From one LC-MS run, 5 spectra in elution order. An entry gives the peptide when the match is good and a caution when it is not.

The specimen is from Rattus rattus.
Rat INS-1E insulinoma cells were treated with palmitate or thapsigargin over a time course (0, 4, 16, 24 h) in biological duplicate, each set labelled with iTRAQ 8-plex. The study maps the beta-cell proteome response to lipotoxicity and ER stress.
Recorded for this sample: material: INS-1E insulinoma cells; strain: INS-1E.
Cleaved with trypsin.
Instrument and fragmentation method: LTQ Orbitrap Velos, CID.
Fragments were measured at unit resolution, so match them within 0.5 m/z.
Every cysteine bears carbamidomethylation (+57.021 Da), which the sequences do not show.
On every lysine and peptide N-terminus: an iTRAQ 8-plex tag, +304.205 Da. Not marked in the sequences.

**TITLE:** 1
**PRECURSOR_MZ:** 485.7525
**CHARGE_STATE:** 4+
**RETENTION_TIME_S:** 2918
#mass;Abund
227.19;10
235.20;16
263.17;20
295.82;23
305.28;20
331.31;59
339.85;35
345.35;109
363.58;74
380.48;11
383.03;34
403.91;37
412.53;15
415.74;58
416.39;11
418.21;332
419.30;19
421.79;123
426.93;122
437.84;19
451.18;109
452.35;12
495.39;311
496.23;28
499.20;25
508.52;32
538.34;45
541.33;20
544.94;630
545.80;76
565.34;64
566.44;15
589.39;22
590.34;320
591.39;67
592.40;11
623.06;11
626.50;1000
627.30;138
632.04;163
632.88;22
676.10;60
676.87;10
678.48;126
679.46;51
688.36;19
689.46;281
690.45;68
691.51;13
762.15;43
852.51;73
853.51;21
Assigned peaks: [(541.33, "y5"), (495.39, "y9(2+)"), (544.94, "y10(2+)"), (626.50, "y11(2+)"), (676.10, "y12(2+)"), (451.18, "y12(3+)"), (762.15, "y14(2+)"), (590.34, "b3"), (689.46, "b4"), (852.51, "b5"), (426.93, "b5(2+)"), (418.21, "b1 or y11(3+)"), (690.45, "b4 isotope"), (853.51, "b5 isotope")]
Rank 1: LGDVYVN[+0.9840]DAFGTAHR (0.85) / LGDVYVNDAFGTAHR with an M+1 precursor (0.05)
Deamidation and a 13C precursor both add about 1 Da.
Modifications: deamidation on N7
Explained intensity: 67%

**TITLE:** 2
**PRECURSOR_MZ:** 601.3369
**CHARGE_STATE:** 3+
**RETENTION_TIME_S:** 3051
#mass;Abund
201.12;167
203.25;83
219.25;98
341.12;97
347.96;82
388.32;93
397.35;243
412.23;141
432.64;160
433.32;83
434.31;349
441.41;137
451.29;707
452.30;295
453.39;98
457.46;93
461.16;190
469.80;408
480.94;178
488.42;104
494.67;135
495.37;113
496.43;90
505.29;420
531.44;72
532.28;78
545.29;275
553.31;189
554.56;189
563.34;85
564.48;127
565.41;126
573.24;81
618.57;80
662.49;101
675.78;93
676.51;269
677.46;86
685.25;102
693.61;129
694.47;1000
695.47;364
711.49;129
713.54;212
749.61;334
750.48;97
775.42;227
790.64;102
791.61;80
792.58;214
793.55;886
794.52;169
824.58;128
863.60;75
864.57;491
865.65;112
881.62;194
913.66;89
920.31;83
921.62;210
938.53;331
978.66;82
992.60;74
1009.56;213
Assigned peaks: [(451.29, "y1"), (695.47, "y3"), (824.58, "y4"), (881.62, "y5"), (441.41, "y5(2+)"), (938.53, "y6"), (469.80, "y6(2+)"), (1009.56, "y7"), (505.29, "y7(2+)"), (685.25, "y10(2+)"), (434.31, "b1"), (694.47, "b3"), (793.55, "b4"), (864.57, "b5"), (921.62, "b6"), (978.66, "b7"), (554.56, "b8(2+)"), (863.60, "y5-H2O"), (992.60, "y7-NH3"), (563.34, "b2-H2O"), (480.94, "b7-H2O(2+)"), (553.31, "a2"), (452.30, "y1 isotope"), (794.52, "b4 isotope"), (865.65, "b5 isotope")]
Rank 1: EFLVAGGED[-18.0106]FK (0.50) / EFLVAGGE[-18.0106]DFK (0.35) / something else (0.15)
These differ only in where the modification sits.
Protein match: Serine-threonine kinase receptor-associated protein (Strap, Q5XIG8)
Position in protein: 236-246

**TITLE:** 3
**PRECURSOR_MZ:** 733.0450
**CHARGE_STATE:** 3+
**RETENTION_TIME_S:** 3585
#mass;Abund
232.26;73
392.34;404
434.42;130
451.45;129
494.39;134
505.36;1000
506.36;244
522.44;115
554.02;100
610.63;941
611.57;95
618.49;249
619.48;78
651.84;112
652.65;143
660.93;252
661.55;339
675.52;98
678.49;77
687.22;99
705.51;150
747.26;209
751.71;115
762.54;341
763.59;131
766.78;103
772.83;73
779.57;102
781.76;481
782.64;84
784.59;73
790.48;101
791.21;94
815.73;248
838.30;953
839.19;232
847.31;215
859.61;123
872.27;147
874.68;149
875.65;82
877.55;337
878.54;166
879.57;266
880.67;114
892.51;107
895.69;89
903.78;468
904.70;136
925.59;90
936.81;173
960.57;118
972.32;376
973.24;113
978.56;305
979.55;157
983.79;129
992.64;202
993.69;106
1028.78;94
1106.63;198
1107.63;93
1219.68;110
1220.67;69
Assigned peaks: [(232.26, "y2"), (392.34, "y3"), (505.36, "y4"), (618.49, "y5"), (705.51, "y6"), (762.54, "y7"), (877.55, "y8"), (978.56, "y9"), (434.42, "b1"), (879.57, "b4"), (992.64, "b5"), (1106.63, "b6"), (1219.68, "b7"), (610.63, "b7(2+)"), (660.93, "b8(2+)"), (747.26, "b10(2+)"), (790.48, "b11(2+)"), (847.31, "b12(2+)"), (903.78, "b13(2+)"), (983.79, "b14(2+)"), (960.57, "y9-H2O"), (781.76, "b11-H2O(2+)"), (838.30, "b12-H2O(2+)"), (506.36, "y4 isotope"), (619.48, "y5 isotope"), (763.59, "y7 isotope"), (878.54, "y8 isotope"), (880.67, "b4 isotope"), (979.55, "y9 isotope"), (993.69, "b5 isotope"), (1107.63, "b6 isotope"), (1220.67, "b7 isotope")]
Rank 1: ENLW[+31.9898]LNLTDGSILCGR (0.85) / something else (0.15)
Modifications: dioxidation on W4
Explained intensity: 67%
Protein match: Ubiquitin carboxyl-terminal hydrolase (Usp5, A6ILL7)
Position in protein: 206-221

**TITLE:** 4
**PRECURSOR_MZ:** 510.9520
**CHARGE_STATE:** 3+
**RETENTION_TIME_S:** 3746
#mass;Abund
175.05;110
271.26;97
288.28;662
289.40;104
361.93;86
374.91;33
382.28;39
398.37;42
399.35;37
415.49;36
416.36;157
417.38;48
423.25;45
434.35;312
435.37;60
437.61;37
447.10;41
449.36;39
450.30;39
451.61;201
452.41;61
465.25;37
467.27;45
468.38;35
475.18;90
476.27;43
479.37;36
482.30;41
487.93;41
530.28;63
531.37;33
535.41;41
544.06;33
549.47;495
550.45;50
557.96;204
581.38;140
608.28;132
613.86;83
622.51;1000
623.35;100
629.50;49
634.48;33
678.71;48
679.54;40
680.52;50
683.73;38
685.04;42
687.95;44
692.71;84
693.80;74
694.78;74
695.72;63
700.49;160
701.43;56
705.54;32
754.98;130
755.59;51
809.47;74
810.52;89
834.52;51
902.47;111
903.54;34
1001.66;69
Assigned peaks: [(175.05, "y1"), (288.28, "y2"), (629.50, "y5"), (700.49, "y6"), (549.47, "y9(2+)"), (434.35, "b1"), (581.38, "b2"), (680.52, "b3"), (416.36, "b4(2+)"), (902.47, "b5"), (451.61, "b5(2+)"), (1001.66, "b6"), (557.96, "b7(2+)"), (622.51, "b8(2+)"), (271.26, "y2-NH3"), (834.52, "y7-NH3"), (435.37, "b1 isotope"), (701.43, "y6 isotope"), (903.54, "b5 isotope")]
Rank 1: EFVEAVLELR and a sodium ion in place of a proton (+21.982 Da), position not fixed by the fragments (0.90)
Protein match: Core histone macro-H2A.1 (Macroh2a1, Q02874)
Position in protein: 236-245

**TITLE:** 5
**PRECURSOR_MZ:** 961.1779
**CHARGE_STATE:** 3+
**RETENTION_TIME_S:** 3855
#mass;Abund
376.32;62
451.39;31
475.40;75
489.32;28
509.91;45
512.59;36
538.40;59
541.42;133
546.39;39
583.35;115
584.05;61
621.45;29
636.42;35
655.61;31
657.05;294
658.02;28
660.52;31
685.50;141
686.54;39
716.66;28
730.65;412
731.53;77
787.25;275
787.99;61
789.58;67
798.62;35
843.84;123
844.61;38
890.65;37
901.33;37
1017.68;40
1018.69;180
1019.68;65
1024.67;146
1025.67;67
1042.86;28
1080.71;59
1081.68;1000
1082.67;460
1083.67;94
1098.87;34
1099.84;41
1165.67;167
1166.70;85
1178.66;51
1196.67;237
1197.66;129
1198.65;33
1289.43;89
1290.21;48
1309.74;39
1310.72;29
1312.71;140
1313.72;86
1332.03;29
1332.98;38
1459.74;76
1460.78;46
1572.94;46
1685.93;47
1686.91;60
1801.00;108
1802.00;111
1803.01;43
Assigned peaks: [(451.39, "y1"), (538.40, "y2"), (685.50, "y3"), (798.62, "y4"), (1024.67, "y6"), (1081.68, "y7"), (541.42, "y7(2+)"), (1196.67, "y8"), (1309.74, "y9"), (655.61, "y9(2+)"), (376.32, "b1"), (475.40, "b2"), (546.39, "b3"), (660.52, "b4"), (789.58, "b5"), (890.65, "b6"), (1018.69, "b8"), (1165.67, "b9"), (583.35, "b9(2+)"), (1312.71, "b10"), (657.05, "b10(2+)"), (1459.74, "b11"), (730.65, "b11(2+)"), (1572.94, "b12"), (787.25, "b12(2+)"), (1685.93, "b13"), (843.84, "b13(2+)"), (1801.00, "b14"), (1042.86, "b17(2+)"), (1178.66, "y8-H2O"), (686.54, "y3 isotope"), (1019.68, "b8 isotope"), (1025.67, "y6 isotope"), (1082.67, "y7 isotope"), (1166.70, "b9 isotope"), (1197.66, "y8 isotope"), (1310.72, "y9 isotope"), (1313.72, "b10 isotope"), (1460.78, "b11 isotope"), (1686.91, "b13 isotope"), (1802.00, "b14 isotope")]
Rank 1: AVANETGAFFFLIN[+0.9840]GPEIM[+15.9949]SK (0.99)
Modifications: deamidation on N14 and oxidation on M19
Explained intensity: 84%
Protein match: Transitional endoplasmic reticulum ATPase (Vcp, P46462)
Position in protein: 257-277